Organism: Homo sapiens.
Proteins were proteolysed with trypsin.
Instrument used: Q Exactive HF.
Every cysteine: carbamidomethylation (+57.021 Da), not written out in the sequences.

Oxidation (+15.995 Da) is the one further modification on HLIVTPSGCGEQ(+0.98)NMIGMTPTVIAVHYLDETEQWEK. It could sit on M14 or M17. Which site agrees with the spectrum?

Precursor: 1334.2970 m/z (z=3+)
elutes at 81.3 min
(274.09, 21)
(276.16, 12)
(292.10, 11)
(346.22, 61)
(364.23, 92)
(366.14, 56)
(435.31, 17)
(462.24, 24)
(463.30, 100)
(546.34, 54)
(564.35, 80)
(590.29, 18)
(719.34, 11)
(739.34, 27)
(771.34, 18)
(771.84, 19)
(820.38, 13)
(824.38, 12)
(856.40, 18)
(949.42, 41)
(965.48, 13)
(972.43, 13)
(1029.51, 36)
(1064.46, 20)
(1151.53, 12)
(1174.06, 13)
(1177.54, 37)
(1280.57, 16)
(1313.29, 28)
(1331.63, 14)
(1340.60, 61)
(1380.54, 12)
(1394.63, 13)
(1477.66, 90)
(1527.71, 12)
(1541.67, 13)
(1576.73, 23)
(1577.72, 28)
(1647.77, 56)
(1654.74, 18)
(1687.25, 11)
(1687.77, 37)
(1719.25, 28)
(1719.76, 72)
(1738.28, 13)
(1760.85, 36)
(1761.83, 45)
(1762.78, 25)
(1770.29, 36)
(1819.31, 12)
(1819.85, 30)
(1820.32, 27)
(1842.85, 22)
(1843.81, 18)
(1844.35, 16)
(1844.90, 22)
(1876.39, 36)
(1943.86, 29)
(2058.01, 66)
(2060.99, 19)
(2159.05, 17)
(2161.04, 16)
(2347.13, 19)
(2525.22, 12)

Ion(s) b14++ at 771.34, b15 at 1654.74 and y20 at 2347.13: match for M14, no match for M17. The modification is assigned to M14: HLIVTPSGCGEQ(+0.98)NM(+15.99)IGMTPTVIAVHYLDETEQWEK.

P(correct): 0.85
Runners-up: HLIVTPSGCGEQN(+0.98)M(+15.99)IGMTPTVIAVHYLDETEQWEK (prob. 0.10)
Ion assignments (best match): 463.30 is b4; 364.23 is b3; 1477.66 is y11; 564.35 is b5; 1719.76 is y30++ isotope; 2058.01 is y17; 1340.60 is y10; 346.22 is b3-H2O; 1647.77 is y13; 546.34 is b5-H2O; 1761.83 is b32-NH3++; 949.42 is y7; 1177.54 is y9; 1760.85 is y14; 1029.51 is y17++; 1943.86 is b18; 1577.72 is y12 isotope; 1719.25 is y30++; 739.34 is y11++; 462.24 is y3; 1576.73 is y12; 1842.85 is b17; 1064.46 is y8; 771.84 is b14++ isotope; 2347.13 is y20; 590.29 is y4; 1654.74 is b15; 771.34 is b14++; 856.40 is b16++; 2159.05 is y18; 435.31 is a4; 1280.57 is b12; 1394.63 is b13; 1541.67 is b14; 965.48 is b9; 972.43 is b18++; 1174.06 is y20++; 820.38 is y6; 1151.53 is b11; 1819.31 is y32++; 276.16 is y2; 824.38 is y13++; 719.34 is y5